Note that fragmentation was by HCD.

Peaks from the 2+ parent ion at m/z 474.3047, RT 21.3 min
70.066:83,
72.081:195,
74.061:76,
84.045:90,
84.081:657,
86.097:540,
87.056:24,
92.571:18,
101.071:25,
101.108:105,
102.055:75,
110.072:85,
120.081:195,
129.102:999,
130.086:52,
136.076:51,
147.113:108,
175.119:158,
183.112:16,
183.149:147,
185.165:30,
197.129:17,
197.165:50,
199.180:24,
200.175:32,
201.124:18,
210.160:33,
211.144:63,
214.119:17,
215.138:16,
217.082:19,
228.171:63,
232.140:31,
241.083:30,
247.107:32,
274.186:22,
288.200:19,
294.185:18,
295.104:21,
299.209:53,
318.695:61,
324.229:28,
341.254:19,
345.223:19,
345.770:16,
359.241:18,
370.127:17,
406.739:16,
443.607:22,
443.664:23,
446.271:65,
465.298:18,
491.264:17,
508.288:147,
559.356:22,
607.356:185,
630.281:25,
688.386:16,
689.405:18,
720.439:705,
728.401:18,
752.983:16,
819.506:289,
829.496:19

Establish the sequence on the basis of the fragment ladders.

Converting the precursor at m/z 474.3047 (2+) to neutral mass gives 946.595 Da.

y ladder (C-terminus first), start = water + proton (19.018):
y1 175.119: +156.101 = R
y2 232.140: +57.021 = G
y3 345.223: +113.083 = L/I
y4 508.288: +163.065 = Y
y5 607.356: +99.068 = V
y6 720.439: +113.083 = L/I
y7 819.506: +99.067 = V
Spacing between the final y ion and MH+: 128.10 = K

b-ion ladder, read starting at the N-terminus, from a single proton (1.007):
b2 228.171: +227.164 = tentatively K + V, order unknown
b3 341.254: +113.083 = L/I

KVIVYLGR matches; calculated mass 946.596 Da. Telling L from I takes more than these masses.

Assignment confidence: 0.99
Fragment matches: 72.08 [V immonium] | 84.08 [K-NH3 immonium] | 86.10 [L/I immonium] | 101.11 [a1+] | 136.08 [Y immonium] | 175.12 [y1+] | 200.18 [a2+] | 210.16 [b2-H2O+] | 211.14 [b2-NH3+] | 228.17 [b2+] | 232.14 [y2+] | 324.23 [b3-NH3+] | 341.25 [b3+] | 345.22 [y3+] | 465.30 [p-H2O++] | 491.26 [y4-NH3+] | 508.29 [y4+] | 607.36 [y5+] | 720.44 [y6+] | 819.51 [y7+]